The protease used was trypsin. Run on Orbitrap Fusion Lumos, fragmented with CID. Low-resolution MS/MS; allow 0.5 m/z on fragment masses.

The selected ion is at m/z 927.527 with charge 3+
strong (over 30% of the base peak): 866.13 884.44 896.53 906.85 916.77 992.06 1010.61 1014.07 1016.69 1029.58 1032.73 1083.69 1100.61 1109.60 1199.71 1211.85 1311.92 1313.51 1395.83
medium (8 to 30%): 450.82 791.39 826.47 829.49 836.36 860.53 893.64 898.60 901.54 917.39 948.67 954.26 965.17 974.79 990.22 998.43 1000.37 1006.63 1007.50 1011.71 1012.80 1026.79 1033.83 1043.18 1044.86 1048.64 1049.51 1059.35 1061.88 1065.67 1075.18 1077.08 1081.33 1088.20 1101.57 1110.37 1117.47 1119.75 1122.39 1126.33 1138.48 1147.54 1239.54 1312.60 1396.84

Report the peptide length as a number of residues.
Length: 23 residues.

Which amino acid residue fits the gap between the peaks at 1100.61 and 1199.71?
Delta = 99.10; match: valine (V) (residue mass 99.07).

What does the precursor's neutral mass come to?
The value is 2779.559 Da, the product of (m/z − 1.00728) and 3.

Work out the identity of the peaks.
| m/z | ion |
|---|---|
| 450.82 | y6^2 |
| 791.39 | b14^2 or y19^3 |
| 826.47 | b7 |
| 829.49 | y5 |
| 836.36 | y13^2 |
| 866.13 | y21^3 |
| 1010.61 | b9 |
| 1011.71 | b9 13C |
| 1029.58 | y7 |
| 1100.61 | y8 |
| 1101.57 | y8 13C |
| 1109.60 | b10 |
| 1199.71 | y9 |
| 1211.85 | b20^2 |
| 1395.83 | b13 |
| 1396.84 | b13 13C |

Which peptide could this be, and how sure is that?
{"[+42.0106]-AAPQLFRALVSAQWVAEALK[+229.1629]SPR": "99%"}